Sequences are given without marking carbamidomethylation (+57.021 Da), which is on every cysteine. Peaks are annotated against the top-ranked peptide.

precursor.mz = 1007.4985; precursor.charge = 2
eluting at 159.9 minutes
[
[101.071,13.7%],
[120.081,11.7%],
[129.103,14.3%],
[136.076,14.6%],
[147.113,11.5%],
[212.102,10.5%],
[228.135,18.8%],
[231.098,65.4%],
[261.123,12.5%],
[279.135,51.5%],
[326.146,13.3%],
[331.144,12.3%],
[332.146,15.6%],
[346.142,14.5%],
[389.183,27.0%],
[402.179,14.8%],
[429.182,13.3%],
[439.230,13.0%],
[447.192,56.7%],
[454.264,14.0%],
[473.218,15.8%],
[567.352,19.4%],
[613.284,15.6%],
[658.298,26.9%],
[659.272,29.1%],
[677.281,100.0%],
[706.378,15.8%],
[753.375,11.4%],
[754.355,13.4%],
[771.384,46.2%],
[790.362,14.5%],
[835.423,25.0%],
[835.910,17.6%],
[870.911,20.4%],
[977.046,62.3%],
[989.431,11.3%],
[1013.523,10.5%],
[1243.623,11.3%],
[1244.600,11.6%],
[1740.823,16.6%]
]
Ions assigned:
101.07 → Q immonium
231.10 → y2
331.14 → b3
332.15 → y3
346.14 → internal-PTM(ox)
402.18 → b4
447.19 → internal-PTM(ox)T
454.26 → internal-PATAL
473.22 → b5
567.35 → internal-PATALL
613.28 → y6-CH4SO
658.30 → b7
659.27 → y6-H2O
677.28 → y6
753.38 → b8-H2O
754.36 → b8-NH3
771.38 → b8
790.36 → y7
1243.62 → y12
Top candidate: AMQAAGQIPATALLPTM(ox)TPD, 0.90
Chemical formula: C86H144N22O29S2
Error: -4.3 ppm
Cleavages seen: 9 of 19
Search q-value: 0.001
Precursor neutral mass: 2012.982 Da

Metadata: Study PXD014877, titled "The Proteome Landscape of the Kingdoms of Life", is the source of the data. Experimental condition: organism: Gallus gallus; fraction: high-pH fraction 7. The protease used was trypsin. Run on Q Exactive, fragmented with HCD.